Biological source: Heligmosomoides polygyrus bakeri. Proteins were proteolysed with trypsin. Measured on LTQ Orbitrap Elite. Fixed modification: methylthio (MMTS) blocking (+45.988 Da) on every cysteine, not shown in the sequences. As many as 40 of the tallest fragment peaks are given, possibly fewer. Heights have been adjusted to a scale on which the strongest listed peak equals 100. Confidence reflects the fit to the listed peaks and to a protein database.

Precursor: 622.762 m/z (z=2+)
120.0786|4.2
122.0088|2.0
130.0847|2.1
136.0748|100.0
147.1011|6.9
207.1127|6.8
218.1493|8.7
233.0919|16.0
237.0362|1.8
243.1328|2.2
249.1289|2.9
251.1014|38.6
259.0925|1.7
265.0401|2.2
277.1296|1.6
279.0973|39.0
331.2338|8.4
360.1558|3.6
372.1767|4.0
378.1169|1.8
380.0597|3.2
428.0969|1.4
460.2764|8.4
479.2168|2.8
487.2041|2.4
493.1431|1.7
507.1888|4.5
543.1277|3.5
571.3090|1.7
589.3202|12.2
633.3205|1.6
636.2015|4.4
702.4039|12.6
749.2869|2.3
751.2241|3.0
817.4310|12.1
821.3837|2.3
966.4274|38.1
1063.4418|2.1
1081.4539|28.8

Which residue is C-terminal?
Lysine, i.e. K.

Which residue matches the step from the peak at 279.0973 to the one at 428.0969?
The gap equals 148.9996 and corresponds to cysteine (C) with methylthio (MMTS) blocking, which has a residue mass of 148.9969.

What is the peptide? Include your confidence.
YDCDLEELAK 99%

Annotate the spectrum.
y1-NH3: 130.0847
imm. Y: 136.0748
y2: 218.1493
internal LE: 243.1328
a2: 251.1014
internal EE: 259.0925
b2: 279.0973
y3: 331.2338
internal LEE: 372.1767
internal CDL: 378.1169
internal DCD: 380.0597
b3: 428.0969
y4: 460.2764
internal DLEE: 487.2041
internal DCDL: 493.1431
y5-H2O: 571.3090
y5: 589.3202
y6: 702.4039
y7: 817.4310
y8: 966.4274
y9-H2O: 1063.4418
y9: 1081.4539

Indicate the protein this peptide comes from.
SCP domain-containing protein (HPBE_LOCUS7372, A0A3P7XCT8), residues 78 to 87 (not unique: other genes encoding it, 1).